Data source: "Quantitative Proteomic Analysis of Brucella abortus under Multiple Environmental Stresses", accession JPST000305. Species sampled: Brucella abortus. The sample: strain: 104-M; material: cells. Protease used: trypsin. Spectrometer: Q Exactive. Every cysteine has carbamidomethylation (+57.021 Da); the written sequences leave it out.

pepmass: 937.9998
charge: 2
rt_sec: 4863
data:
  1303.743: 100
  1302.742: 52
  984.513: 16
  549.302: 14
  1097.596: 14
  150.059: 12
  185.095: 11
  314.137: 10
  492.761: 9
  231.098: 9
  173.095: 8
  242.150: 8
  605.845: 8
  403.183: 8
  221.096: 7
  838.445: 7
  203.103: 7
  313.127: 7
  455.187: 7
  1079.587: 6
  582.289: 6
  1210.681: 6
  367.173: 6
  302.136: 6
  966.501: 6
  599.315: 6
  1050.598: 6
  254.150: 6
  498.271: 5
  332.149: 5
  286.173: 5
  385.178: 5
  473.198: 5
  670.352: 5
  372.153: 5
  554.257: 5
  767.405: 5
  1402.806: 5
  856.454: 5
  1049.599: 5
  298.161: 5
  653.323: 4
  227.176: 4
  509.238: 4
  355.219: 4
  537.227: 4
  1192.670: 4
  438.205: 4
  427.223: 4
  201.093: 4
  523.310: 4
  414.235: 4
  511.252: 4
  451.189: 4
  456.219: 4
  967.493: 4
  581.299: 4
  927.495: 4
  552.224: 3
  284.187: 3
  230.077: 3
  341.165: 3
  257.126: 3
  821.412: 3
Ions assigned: 150.059: y1; 221.096: y2; 451.189: y4; 173.095: b2; 286.173: b3; 414.235: b4; 599.315: b6; 670.352: b7; 856.454: b9; 927.495: b10; 984.513: b11; 1097.596: b12; 1210.681: b13; 511.252: b5-NH3; 581.299: b6-H2O; 582.289: b6-NH3; 653.323: b7-NH3; 838.445: b9-H2O; 966.501: b11-H2O; 967.493: b11-NH3; 1079.587: b12-H2O; 1192.670: b13-H2O; 242.150: int(AGL); 257.126: int(NAA); 302.136: int(TEA); 403.183: int(TTEA)
Interpretation: TALQNAASVAGLLITTEAM (very high, 99%)
Molecular formula: C80H139N21O28S
Calculated monoisotopic mass: 1873.9819 Da
Source protein: Chaperonin GroEL (groEL, P0CB35)
Observed mass: 1873.985 Da
Termini: one end was not made by the enzyme
Residues the ladder does not order: T1-A2, N5-A6, S8-V9, I14-T15, T16-E17